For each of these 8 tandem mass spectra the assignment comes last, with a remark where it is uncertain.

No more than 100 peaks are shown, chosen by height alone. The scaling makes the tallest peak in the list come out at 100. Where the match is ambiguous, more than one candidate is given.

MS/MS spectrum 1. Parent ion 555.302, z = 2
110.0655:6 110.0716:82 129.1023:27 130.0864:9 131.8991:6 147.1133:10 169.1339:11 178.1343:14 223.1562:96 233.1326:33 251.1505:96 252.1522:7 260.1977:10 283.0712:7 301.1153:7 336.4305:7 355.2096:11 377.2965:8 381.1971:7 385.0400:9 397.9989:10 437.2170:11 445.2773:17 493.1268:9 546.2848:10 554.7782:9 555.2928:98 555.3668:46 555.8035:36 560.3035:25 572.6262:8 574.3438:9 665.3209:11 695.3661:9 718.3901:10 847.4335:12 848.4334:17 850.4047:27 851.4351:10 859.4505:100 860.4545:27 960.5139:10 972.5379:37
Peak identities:
147.1133  y1 +K
260.1977  y2 +L
445.2773  y4 +GQ
560.3035  y5 +N(+0.98)
859.4505  y8 +GEL
972.5379  y9 +L
251.1505  b2 +HL
437.2170  b4 +GE
665.3209  b6 +LN(+0.98)
850.4047  b8 +GQ
129.1023  y1-H2O
130.0864  y1-NH3
223.1562  a2
301.1153  N(+0.98)GQ internal
110.0716  imm. H
252.1522  b2 isotope
860.4545  y8 isotope
Proposed peptides:
  HLGELN(+0.98)GQLK (prob. 99%)
Modifications: deamidation on N6 | Chemical formula: C48H80N14O16 | Calculated monoisotopic mass: 1108.5877 Da | Protein's organism: Homo sapiens | Precursor neutral mass: 1108.589 Da

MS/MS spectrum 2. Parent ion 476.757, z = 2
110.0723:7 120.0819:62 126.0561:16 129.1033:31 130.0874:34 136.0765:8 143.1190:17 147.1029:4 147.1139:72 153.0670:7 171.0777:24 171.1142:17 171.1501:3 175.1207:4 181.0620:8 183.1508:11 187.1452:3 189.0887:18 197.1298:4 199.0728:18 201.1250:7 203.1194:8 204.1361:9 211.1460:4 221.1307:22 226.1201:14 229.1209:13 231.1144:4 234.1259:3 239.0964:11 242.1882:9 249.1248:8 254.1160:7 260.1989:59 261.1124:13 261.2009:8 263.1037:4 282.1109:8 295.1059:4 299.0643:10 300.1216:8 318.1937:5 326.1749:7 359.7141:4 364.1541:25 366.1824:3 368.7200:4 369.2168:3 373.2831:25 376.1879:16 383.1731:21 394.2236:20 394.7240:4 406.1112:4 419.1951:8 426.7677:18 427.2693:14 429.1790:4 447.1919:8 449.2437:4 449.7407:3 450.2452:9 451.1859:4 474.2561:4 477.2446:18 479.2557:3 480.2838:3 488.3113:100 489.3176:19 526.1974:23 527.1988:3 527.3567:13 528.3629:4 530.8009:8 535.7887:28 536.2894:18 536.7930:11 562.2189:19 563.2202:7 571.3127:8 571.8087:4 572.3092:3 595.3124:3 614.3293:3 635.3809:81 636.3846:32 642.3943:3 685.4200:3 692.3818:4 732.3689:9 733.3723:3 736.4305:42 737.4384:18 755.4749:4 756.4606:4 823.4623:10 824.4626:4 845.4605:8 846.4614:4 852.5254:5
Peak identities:
147.1139  y1 +K
260.1989  y2 +L
373.2831  y3 +I
488.3113  y4 +N(+0.98)
635.3809  y5 +F
318.1937  y5++
736.4305  y6 +T
368.7200  y6++
823.4623  y7 +S
129.1033  y1-H2O
130.0874  y1-NH3
242.1882  y2-H2O
359.7141  y6-H2O++
199.0728  b2-H2O
300.1216  b3-H2O
447.1919  b4-H2O
562.2189  b5-H2O
189.0887  a2
201.1250  N(+0.98)I-CO internal
221.1307  TF-CO internal
229.1209  N(+0.98)I internal
231.1144  TF-H2O internal
249.1248  TF internal
263.1037  FN(+0.98) internal
364.1541  TFN(+0.98) internal
376.1879  FN(+0.98)I internal
451.1859  STFN(+0.98) internal
120.0819  imm. F
261.2009  y2 isotope
489.3176  y4 isotope
563.2202  b5-H2O isotope
636.3846  y5 isotope
737.4384  y6 isotope
824.4626  y7 isotope
Proposed peptides:
  ESTFN(+0.98)ILK (prob. 99%)
Modifications: deamidation on N5 | Chemical formula: C43H69N9O15 | Calculated monoisotopic mass: 951.4913 Da | Protein's organism: Homo sapiens | Precursor neutral mass: 951.499 Da

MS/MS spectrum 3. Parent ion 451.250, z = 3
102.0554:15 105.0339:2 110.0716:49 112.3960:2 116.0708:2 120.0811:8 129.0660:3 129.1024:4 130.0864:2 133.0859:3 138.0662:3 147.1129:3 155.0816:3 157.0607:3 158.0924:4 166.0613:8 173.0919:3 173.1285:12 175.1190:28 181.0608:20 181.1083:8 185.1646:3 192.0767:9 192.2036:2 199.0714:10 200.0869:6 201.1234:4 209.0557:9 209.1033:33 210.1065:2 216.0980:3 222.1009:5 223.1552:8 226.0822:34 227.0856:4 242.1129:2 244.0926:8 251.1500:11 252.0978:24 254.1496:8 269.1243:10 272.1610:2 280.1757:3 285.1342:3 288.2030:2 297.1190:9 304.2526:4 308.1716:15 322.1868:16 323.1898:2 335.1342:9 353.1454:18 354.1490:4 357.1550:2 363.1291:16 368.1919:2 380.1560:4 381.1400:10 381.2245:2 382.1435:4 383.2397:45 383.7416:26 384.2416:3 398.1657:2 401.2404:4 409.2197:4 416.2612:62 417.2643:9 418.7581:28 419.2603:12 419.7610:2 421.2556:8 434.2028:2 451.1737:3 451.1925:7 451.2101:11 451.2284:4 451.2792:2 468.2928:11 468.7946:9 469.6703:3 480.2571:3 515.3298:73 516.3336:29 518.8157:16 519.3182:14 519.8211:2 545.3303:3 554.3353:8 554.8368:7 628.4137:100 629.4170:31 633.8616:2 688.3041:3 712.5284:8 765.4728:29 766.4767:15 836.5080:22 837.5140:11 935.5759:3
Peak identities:
175.1190  y1 +R
288.2030  y2 +L
416.2612  y4 +GA
515.3298  y5 +V
628.4137  y6 +L
765.4728  y7 +H
383.2397  y7++
836.5080  y8 +A
418.7581  y8++
935.5759  y9 +V
468.2928  y9++
518.8157  y10++ +T
554.3353  y11++ +A
244.0926  b2 +EN
158.0924  y1-NH3
545.3303  y11-H2O++
226.0822  b2-H2O
297.1190  b3-H2O
398.1657  b4-H2O
102.0554  a1
216.0980  a2
129.0660  GA internal
155.0816  AT-H2O internal
173.0919  AT internal
173.1285  TV-CO internal
181.1083  AH-CO internal
201.1234  TV internal
209.1033  AH internal
223.1552  HL-CO internal
251.1500  HL internal
254.1496  ATV-H2O internal
272.1610  ATV internal
308.1716  VAH internal
322.1868  AHL internal
409.2197  TVAH internal
421.2556  VAHL internal
110.0716  imm. H
210.1065  AH internal isotope
227.0856  b2-H2O isotope
323.1898  AHL internal isotope
383.7416  y7++ isotope
384.2416  y7++ 2nd isotope
417.2643  y4 isotope
419.2603  y8++ isotope
419.7610  y8++ 2nd isotope
468.7946  y9++ isotope
516.3336  y5 isotope
519.3182  y10++ isotope
519.8211  y10++ 2nd isotope
554.8368  y11++ isotope
629.4170  y6 isotope
766.4767  y7 isotope
837.5140  y8 isotope
Proposed peptides:
  ENATVAHLVGALR picked at isotope +1 (prob. 90%)
Modifications: none | Chemical formula: C58H99N19O18 | Calculated monoisotopic mass: 1349.7415 Da | Protein's organism: Homo sapiens | Precursor neutral mass: 1350.728 Da (M+1 peak)

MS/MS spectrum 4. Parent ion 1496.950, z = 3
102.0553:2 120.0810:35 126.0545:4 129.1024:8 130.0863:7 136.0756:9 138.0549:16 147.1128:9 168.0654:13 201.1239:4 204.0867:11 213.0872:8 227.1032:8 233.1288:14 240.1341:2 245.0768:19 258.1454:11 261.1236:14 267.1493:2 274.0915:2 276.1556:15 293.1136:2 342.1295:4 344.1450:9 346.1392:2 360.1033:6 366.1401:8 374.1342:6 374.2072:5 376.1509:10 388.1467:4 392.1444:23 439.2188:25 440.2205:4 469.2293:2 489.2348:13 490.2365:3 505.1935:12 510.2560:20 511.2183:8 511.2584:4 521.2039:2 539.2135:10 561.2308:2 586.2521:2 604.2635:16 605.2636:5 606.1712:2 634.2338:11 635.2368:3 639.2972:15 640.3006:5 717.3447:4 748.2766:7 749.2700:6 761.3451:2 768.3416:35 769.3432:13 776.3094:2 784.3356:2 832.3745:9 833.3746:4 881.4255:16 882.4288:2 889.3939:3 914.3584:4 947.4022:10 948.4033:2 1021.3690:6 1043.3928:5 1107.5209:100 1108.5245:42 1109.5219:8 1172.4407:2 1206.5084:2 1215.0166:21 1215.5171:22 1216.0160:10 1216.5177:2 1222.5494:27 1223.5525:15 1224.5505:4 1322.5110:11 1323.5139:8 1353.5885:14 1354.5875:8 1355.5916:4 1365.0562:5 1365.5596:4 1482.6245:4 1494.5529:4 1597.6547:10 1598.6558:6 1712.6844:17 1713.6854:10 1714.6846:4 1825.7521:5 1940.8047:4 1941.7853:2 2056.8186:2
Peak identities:
147.1128  y1 +K
276.1556  y2 +E
439.2188  y3 +Y
510.2560  y4 +A
639.2972  y5 +E
768.3416  y6 +E
881.4255  y7 +I
1107.5209  y9 +PE
1222.5494  y10 +D
1353.5885  y11 +M
1482.6245  y12 +E
1597.6547  y13 +D
1712.6844  y14 +D
1825.7521  y15 +I
1940.8047  y16 +D
1215.0166  y20++
1365.0562  y24++
245.0768  b2 +ED
392.1444  b3 +F
539.2135  b4 +F
914.3584  b7 +PDY
1043.3928  b8 +E
1172.4407  b9 +E
129.1024  y1-H2O
130.0863  y1-NH3
258.1454  y2-H2O
1206.5084  y20-NH3++
374.1342  b3-H2O
521.2039  b4-H2O
102.0553  a1
511.2183  a4
201.1239  LS internal
213.0872  PD internal
227.1032  PE internal
233.1288  PY-CO internal
261.1236  PY internal
293.1136  YE internal
342.1295  DPE internal
344.1450  LDD internal
360.1033  DDE internal
374.2072  PYL internal
376.1509  PDY internal
388.1467  NGTD internal
469.2293  PEIE internal
489.2348  DPYL internal
505.1935  PDYE internal
604.2635  PYLDD internal
634.2338  PDYEE internal
717.3447  PYLDDI internal
748.2766  PDYEEN internal
120.0810  imm. F
136.0756  imm. Y
440.2205  y3 isotope
490.2365  DPYL internal isotope
511.2584  y4 isotope
605.2636  PYLDD internal isotope
635.2368  PDYEE internal isotope
640.3006  y5 isotope
769.3432  y6 isotope
882.4288  y7 isotope
1108.5245  y9 isotope
1109.5219  y9 2nd isotope
1215.5171  y20++ isotope
1216.0160  y20++ 2nd isotope
1216.5177  y20++ 3rd isotope
1223.5525  y10 isotope
1224.5505  y10 2nd isotope
1354.5875  y11 isotope
1355.5916  y11 2nd isotope
1365.5596  y24++ isotope
1598.6558  y13 isotope
1713.6854  y14 isotope
1714.6846  y14 2nd isotope
Proposed peptides:
  EDFFPDYEENGTDLSGAGDPYLDDIDDEMDPEIEEAYEK picked at isotope +1 (prob. 75%)
  EDFFPDYEEN(+0.98)GTDLSGAGDPYLDDIDDEMDPEIEEAYEK (prob. 15%)
Protein's organism: Homo sapiens | Precursor neutral mass: 4487.828 Da (M+1 peak)

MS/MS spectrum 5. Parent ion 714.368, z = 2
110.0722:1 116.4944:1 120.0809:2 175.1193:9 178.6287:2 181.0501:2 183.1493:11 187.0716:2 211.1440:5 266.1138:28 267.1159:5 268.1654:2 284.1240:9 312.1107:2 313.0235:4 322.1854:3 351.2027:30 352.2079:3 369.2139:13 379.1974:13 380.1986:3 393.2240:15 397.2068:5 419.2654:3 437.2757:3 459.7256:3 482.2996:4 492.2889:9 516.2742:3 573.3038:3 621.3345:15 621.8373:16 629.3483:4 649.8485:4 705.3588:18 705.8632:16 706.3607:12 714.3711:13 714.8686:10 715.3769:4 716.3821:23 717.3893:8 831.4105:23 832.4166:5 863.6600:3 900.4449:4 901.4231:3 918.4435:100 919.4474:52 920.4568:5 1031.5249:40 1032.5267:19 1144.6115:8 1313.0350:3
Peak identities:
175.1193  y1 +R
322.1854  y2 +F
393.2240  y3 +A
492.2889  y4 +V
629.3483  y5 +H
716.3821  y6 +S
831.4105  y7 +D
918.4435  y8 +S
459.7256  y8++
1031.5249  y9 +L
1144.6115  y10 +L
621.3345  y11++ +P
649.8485  y12++ +G
187.0716  b2 +EG
284.1240  b3 +P
397.2068  b4 +L
901.4231  y8-NH3
266.1138  b3-H2O
379.1974  b4-H2O
369.2139  a4
705.3588  precursor-H2O++
714.3711  precursor++
183.1493  PL-CO internal
211.1440  PL internal
268.1654  GPL internal
110.0722  imm. H
120.0809  imm. F
267.1159  b3-H2O isotope
380.1986  b4-H2O isotope
621.8373  y11++ isotope
705.8632  precursor-H2O++ isotope
706.3607  precursor-H2O++ 2nd isotope
714.8686  precursor++ isotope
715.3769  precursor++ 2nd isotope
717.3893  y6 isotope
832.4166  y7 isotope
919.4474  y8 isotope
920.4568  y8 2nd isotope
1032.5267  y9 isotope
Proposed peptides:
  EGPLLSDSHVAFR (prob. 99%)
Modifications: none | Chemical formula: C63H98N18O20 | Calculated monoisotopic mass: 1426.7205 Da | Protein's organism: Homo sapiens | Precursor neutral mass: 1426.721 Da

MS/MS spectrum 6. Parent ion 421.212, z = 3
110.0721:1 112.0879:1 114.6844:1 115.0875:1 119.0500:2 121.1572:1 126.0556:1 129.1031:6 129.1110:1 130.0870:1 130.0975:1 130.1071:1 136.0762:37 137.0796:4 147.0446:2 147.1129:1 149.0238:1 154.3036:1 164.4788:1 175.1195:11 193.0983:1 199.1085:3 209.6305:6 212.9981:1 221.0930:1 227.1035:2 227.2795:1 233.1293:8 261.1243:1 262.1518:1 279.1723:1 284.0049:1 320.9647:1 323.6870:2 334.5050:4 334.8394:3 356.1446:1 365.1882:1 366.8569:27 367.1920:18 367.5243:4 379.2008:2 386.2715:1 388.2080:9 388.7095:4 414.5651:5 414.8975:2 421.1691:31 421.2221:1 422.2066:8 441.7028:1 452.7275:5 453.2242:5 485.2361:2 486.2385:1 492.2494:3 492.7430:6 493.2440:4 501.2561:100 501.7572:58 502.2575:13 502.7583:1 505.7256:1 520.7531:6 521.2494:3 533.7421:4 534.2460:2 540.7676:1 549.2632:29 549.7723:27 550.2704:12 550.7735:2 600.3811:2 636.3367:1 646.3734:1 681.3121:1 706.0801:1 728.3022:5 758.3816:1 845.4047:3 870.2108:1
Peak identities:
175.1195  y1 +R
209.6305  y3++ +SR
323.6870  y5++ +VE
388.2080  y6++ +E
452.7275  y7++ +E
501.2561  y8++ +P
334.5050  y8+++
366.8569  y9+++ +P
261.1243  b2 +YP
758.3816  y6-NH3
379.2008  y6-H2O++
492.2494  y8-H2O++
492.7430  y8-NH3++
233.1293  a2
199.1085  PE-CO internal
227.1035  PE internal
356.1446  PEE internal
681.3121  PPEEVE internal
112.0879  imm. R-NH3
136.0762  imm. Y
137.0796  imm. Y isotope
334.8394  y8+++ isotope
367.1920  y9+++ isotope
367.5243  y9+++ 2nd isotope
388.7095  y6++ isotope
493.2440  y8-NH3++ isotope
501.7572  y8++ isotope
502.2575  y8++ 2nd isotope
502.7583  y8++ 3rd isotope
Proposed peptides:
  YPPEEVESRR (prob. 99%)
Modifications: none | Chemical formula: C54H84N16O19 | Calculated monoisotopic mass: 1260.6099 Da | Protein's organism: Homo sapiens | Precursor neutral mass: 1260.614 Da

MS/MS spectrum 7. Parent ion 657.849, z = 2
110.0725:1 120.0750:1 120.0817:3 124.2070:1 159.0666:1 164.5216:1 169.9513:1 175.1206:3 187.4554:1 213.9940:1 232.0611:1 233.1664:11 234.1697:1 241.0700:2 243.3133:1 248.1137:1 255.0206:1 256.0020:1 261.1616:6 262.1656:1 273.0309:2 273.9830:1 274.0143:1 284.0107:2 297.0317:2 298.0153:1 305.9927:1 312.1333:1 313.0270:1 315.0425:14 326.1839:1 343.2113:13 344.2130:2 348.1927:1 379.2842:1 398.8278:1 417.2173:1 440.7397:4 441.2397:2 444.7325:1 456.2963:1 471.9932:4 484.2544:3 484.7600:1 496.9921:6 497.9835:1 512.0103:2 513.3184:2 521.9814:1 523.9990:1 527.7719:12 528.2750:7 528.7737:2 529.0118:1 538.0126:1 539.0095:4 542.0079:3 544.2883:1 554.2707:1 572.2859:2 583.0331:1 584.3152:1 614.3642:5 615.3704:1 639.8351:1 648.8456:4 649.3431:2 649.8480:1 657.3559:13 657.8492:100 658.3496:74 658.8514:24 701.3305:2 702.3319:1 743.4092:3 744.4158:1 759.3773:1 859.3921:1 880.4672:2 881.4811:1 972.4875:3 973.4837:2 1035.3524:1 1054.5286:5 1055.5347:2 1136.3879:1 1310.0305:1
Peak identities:
175.1206  y1 +R
343.2113  y3 +PA
456.2963  y4 +I
513.3184  y5 +G
614.3642  y6 +T
743.4092  y7 +Q(+0.98)
880.4672  y8 +H
440.7397  y8++
484.2544  y9++ +S
1054.5286  y10 +S
527.7719  y10++
584.3152  y11++ +I
261.1616  b2 +FI
348.1927  b3 +S
572.2859  b5 +SH
701.3305  b6 +Q(+0.98)
859.3921  b8 +TG
972.4875  b9 +I
326.1839  y3-NH3
417.2173  b4-H2O
554.2707  b5-H2O
233.1664  a2
544.2883  a5
648.8456  precursor-H2O++
657.8492  precursor++
312.1333  SSH internal
110.0725  imm. H
120.0817  imm. F
234.1697  a2 isotope
262.1656  b2 isotope
344.2130  y3 isotope
441.2397  y8++ isotope
484.7600  y9++ isotope
528.2750  y10++ isotope
528.7737  y10++ 2nd isotope
615.3704  y6 isotope
649.3431  precursor-H2O++ isotope
649.8480  precursor-H2O++ 2nd isotope
658.3496  precursor++ isotope
658.8514  precursor++ 2nd isotope
702.3319  b6 isotope
744.4158  y7 isotope
973.4837  b9 isotope
1055.5347  y10 isotope
Proposed peptides:
  FISSHQ(+0.98)TGIPAR (prob. 99%)
Modifications: deamidation on Q6 | Chemical formula: C58H91N17O18 | Calculated monoisotopic mass: 1313.6728 Da | Protein's organism: Homo sapiens | Precursor neutral mass: 1313.683 Da

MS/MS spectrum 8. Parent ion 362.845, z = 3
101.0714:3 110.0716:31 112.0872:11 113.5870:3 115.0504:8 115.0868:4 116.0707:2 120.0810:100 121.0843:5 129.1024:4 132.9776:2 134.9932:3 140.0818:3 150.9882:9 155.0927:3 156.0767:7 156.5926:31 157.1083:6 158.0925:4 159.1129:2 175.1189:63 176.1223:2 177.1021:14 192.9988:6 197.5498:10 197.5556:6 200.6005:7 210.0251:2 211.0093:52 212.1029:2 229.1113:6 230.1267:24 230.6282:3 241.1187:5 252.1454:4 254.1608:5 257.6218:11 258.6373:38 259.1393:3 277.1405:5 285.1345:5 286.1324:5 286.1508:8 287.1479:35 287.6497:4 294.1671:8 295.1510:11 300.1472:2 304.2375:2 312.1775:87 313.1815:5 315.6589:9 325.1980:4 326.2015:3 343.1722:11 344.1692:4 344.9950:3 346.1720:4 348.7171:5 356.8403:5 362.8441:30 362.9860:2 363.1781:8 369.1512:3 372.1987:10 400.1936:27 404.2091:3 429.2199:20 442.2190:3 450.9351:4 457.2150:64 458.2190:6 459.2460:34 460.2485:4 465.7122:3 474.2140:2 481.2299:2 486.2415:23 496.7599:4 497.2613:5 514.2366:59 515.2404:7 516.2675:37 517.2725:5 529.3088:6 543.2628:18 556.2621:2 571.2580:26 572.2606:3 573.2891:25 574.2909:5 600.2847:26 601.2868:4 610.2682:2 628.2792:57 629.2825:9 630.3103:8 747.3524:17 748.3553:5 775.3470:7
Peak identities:
175.1189  y1 +R
312.1775  y2 +H
156.5926  y2++
459.2460  y3 +F
230.1267  y3++
516.2675  y4 +G
258.6373  y4++
573.2891  y5 +G
287.1479  y5++
630.3103  y6 +G
315.6589  y6++
344.1692  y7++ +G
286.1508  b2 +(+42.01)-SR
343.1722  b3 +G
400.1936  b4 +G
200.6005  b4++
457.2150  b5 +G
229.1113  b5++
514.2366  b6 +G
257.6218  b6++
571.2580  b7 +G
286.1324  b7++
628.2792  b8 +G
775.3470  b9 +F
157.1083  y1-H2O
158.0925  y1-NH3
294.1671  y2-H2O
295.1510  y2-NH3
442.2190  y3-NH3
556.2621  y5-NH3
610.2682  b8-H2O
372.1987  a4
429.2199  a5
486.2415  a6
543.2628  a7
600.2847  a8
747.3524  a9
356.8403  precursor-H2O+++
362.8441  precursor+++
115.0504  GG internal
285.1345  FH internal
110.0716  imm. H
112.0872  imm. R-NH3
120.0810  imm. F
121.0843  imm. F isotope
176.1223  y1 isotope
230.6282  y3++ isotope
259.1393  y4++ isotope
287.6497  y5++ isotope
313.1815  y2 isotope
363.1781  precursor+++ isotope
458.2190  b5 isotope
460.2485  y3 isotope
515.2404  b6 isotope
517.2725  y4 isotope
572.2606  b7 isotope
574.2909  y5 isotope
601.2868  a8 isotope
629.2825  b8 isotope
748.3553  a9 isotope
Proposed peptides:
  (+42.01)-SRGGGGGGFHR (prob. 99%)
Modifications: acetylation on the N-terminus | Chemical formula: C44H67N19O14 | Calculated monoisotopic mass: 1085.5115 Da | Protein's organism: Homo sapiens | Precursor neutral mass: 1085.513 Da

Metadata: The sample was obtained from Homo sapiens. The protein sample was treated with trypsin for digestion. Fragmentation mode: HCD.